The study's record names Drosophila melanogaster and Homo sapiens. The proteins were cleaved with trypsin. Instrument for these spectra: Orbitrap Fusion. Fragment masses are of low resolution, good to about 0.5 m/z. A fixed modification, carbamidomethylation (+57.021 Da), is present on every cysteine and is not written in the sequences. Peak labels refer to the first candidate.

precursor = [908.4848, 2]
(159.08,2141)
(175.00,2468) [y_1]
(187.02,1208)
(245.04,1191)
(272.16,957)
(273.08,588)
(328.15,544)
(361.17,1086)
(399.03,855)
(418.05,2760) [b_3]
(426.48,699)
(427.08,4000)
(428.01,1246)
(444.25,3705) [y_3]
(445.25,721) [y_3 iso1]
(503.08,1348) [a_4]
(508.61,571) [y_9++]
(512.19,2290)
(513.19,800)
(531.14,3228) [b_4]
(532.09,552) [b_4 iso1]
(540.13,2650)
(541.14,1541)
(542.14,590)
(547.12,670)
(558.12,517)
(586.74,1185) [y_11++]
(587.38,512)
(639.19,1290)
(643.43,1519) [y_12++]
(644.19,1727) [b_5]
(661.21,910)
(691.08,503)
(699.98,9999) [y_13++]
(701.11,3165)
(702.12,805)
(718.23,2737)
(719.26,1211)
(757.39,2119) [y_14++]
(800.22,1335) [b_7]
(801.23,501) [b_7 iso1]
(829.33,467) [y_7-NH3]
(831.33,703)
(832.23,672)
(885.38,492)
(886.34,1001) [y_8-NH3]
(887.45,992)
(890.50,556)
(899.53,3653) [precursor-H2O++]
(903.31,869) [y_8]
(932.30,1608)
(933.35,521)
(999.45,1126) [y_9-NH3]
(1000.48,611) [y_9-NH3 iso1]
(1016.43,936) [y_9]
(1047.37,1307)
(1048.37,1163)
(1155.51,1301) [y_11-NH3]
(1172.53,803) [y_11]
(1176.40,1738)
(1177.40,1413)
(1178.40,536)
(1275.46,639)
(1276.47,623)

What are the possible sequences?
1. [+42.0106]-MEDILGVLGSLSDLRR, probability 99%